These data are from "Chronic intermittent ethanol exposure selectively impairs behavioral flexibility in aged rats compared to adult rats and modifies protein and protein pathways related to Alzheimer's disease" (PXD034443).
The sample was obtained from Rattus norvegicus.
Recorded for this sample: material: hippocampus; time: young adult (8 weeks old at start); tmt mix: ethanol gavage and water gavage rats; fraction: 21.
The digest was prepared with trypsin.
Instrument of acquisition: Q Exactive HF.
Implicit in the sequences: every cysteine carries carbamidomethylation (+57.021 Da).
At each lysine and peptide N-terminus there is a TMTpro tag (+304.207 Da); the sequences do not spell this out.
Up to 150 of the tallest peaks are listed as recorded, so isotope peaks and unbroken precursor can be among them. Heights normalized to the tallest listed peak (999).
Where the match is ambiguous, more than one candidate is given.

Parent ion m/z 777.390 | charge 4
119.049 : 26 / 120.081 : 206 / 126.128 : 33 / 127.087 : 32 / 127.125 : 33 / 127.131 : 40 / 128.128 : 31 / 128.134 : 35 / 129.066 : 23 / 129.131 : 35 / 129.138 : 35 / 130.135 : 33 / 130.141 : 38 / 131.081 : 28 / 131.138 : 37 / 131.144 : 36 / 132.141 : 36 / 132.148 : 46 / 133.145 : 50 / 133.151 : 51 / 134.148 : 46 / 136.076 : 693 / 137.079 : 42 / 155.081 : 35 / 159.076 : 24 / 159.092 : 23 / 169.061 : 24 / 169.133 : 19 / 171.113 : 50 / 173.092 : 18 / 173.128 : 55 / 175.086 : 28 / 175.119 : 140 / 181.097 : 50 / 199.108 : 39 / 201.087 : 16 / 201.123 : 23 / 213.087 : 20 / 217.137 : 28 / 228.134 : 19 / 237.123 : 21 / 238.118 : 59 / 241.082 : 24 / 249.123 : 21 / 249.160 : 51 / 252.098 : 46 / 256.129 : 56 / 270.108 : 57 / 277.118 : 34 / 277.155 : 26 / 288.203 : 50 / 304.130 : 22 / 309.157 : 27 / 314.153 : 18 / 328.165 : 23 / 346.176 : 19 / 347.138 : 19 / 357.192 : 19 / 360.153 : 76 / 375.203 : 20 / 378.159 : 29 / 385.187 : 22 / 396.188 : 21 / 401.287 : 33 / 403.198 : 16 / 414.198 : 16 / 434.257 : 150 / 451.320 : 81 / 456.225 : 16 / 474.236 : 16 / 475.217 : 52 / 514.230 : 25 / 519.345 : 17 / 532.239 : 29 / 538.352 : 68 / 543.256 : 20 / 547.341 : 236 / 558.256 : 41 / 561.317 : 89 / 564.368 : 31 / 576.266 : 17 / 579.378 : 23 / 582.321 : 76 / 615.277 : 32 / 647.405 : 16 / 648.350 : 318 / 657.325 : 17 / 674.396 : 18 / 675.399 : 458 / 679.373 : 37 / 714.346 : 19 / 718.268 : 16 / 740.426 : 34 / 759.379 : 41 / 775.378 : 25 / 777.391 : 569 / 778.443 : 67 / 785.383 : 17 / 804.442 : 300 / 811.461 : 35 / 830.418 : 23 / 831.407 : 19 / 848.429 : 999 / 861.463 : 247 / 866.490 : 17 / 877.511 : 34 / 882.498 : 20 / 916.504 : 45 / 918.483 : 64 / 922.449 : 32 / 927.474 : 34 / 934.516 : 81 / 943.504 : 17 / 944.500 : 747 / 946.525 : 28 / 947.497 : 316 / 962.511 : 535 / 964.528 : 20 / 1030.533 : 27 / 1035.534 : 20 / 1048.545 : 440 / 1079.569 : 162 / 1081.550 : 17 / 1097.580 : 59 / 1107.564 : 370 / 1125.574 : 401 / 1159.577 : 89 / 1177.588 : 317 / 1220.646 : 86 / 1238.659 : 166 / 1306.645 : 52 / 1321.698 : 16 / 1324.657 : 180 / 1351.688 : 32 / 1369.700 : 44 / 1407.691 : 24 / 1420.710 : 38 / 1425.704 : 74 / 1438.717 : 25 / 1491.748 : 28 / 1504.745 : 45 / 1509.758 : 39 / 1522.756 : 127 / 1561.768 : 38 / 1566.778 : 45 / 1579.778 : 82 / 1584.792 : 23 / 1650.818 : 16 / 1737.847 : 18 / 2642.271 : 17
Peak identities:
120.081 imm. F
126.128 tag reporter
127.087 internal GP-CO
127.125 tag reporter
127.131 tag reporter
128.128 tag reporter
128.134 tag reporter
129.066 internal AG
129.131 tag reporter
129.138 tag reporter
130.135 tag reporter
130.141 tag reporter
131.081 internal GT-CO
131.138 tag reporter
131.144 tag reporter
132.141 tag reporter
132.148 tag reporter
133.145 tag reporter
133.151 tag reporter
134.148 tag reporter
136.076 imm. Y
137.079 imm. Y M+1
155.081 internal GP
159.076 internal GT
171.113 internal VA
173.092 internal AE-CO
173.128 internal TV-CO
175.119 y1
181.097 internal PT-H2O
199.108 internal PT
201.087 internal AE
201.123 internal TV
238.118 internal GPT-H2O
249.123 internal TF
249.160 internal YI-CO
256.129 internal GPT
277.118 internal FE
277.155 internal YI
288.203 y2
328.165 internal PTF-H2O
346.176 internal PTF
347.138 internal MSAG
401.287 y3
403.198 internal IMSA
434.257 b1
474.236 internal SCLL
475.217 internal PTFE
519.345 a2
547.341 b2
561.317 y4
576.266 internal PTFET
647.405 a3
648.350 y5
675.399 b3
759.379 y6-H2O
777.391 precursor++++
804.442 b4
830.418 y7-H2O
831.407 y7-NH3
848.429 y7
861.463 b5
934.516 a6
944.500 b6-H2O
947.497 y8
962.511 b6
1030.533 y9-H2O
1048.545 y9
1097.580 a7
1107.564 b7-H2O
1125.574 b7
1159.577 y10-H2O
1177.588 y10
1220.646 b8-H2O
1238.659 b8
1306.645 y11-H2O
1324.657 y11
1351.688 b9-H2O
1369.700 b9
1407.691 y12-H2O
1425.704 y12
1438.717 b10-H2O
1504.745 y13-H2O
1509.758 b11-H2O
1522.756 y13
1561.768 y14-H2O
1566.778 b12-H2O
1579.778 y14
1584.792 b12
1650.818 y15
1737.847 y16
Potential peptides:
1. ELQEGTYIMSAGPTFETVAESCLLR: 99%
Theoretical neutral mass: 3105.5323 Da
Intensity explained: 84%
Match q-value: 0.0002
Species: Rattus norvegicus
Stretches of unproven order: A19-E20
Another precursor seems to contribute: CYFFLNAFVDTAQK [z=3] - y1 451.320, y2 579.378, b3 775.378, y5 866.490, b4 922.449, b5 1035.534